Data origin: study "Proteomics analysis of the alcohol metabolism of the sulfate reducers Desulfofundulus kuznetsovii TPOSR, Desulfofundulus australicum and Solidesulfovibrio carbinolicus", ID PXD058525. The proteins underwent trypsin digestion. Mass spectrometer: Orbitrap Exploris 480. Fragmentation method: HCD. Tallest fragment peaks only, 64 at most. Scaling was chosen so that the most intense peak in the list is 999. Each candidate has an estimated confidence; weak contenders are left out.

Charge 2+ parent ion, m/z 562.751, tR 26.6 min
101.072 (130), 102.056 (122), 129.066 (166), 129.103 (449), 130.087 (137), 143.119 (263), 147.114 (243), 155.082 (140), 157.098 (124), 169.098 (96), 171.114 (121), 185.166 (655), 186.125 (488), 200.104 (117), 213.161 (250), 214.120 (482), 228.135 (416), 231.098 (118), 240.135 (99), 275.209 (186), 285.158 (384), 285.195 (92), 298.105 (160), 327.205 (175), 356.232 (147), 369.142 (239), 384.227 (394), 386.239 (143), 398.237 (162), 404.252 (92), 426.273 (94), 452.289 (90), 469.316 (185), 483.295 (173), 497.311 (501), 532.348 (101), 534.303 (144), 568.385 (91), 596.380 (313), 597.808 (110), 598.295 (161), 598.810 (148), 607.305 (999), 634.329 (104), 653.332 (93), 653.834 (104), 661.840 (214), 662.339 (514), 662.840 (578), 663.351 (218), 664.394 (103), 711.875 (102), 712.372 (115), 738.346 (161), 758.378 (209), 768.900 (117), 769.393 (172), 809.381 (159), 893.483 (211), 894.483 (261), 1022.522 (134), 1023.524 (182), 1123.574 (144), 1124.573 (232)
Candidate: EGEAMPGMFR
Confidence in the match: strong, 90%
PTMs: none
Calculated monoisotopic mass: 1123.4791 Da
Explained intensity: 13%
Cleavages seen: 3 of 9
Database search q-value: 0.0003
Protein: Molybdopterin synthase catalytic subunit (C3Y92_06845, A0A4P6HIR8)
Residues: 58-67
Precursor neutral mass: 1123.487 Da
Order not shown by the fragments: E1-E3, P6-R10
Fragment matches:
101.072 130 unknown
102.056 122 a1
129.066 166 unknown
129.103 449 unknown
130.087 137 unknown
143.119 263 unknown
147.114 243 unknown
155.082 140 unknown
157.098 124 unknown
169.098 96 unknown
171.114 121 unknown
185.166 655 unknown
186.125 488 unknown
200.104 117 unknown
213.161 250 unknown
214.120 482 unknown
228.135 416 unknown
231.098 118 unknown
240.135 99 unknown
275.209 186 unknown
285.158 384 unknown
285.195 92 unknown
298.105 160 b3-H2O
327.205 175 unknown
356.232 147 unknown
369.142 239 b4-H2O
384.227 394 unknown
386.239 143 unknown
398.237 162 unknown
404.252 92 unknown
426.273 94 unknown
452.289 90 unknown
469.316 185 unknown
483.295 173 unknown
497.311 501 unknown
532.348 101 unknown
534.303 144 unknown
568.385 91 unknown
596.380 313 unknown
597.808 110 unknown
598.295 161 unknown
598.810 148 unknown
607.305 999 y5
634.329 104 unknown
653.332 93 unknown
653.834 104 unknown
661.840 214 unknown
662.339 514 unknown
662.840 578 unknown
663.351 218 unknown
664.394 103 unknown
711.875 102 unknown
712.372 115 unknown
738.346 161 y6
758.378 209 unknown
768.900 117 unknown
769.393 172 unknown
809.381 159 y7
893.483 211 unknown
894.483 261 unknown
1022.522 134 unknown
1023.524 182 unknown
1123.574 144 unknown
1124.573 232 unknown
Probably co-isolated: IVGGVAVINVGAATETEMKEKK [z=4] - 147.114 (y1); 213.161 (b2); 275.209 (y2); 327.205 (b4); 404.252 (y3); 426.273 (b5); 497.311 (b6); 532.348 (y4); 596.380 (b7); 1022.522 (y8)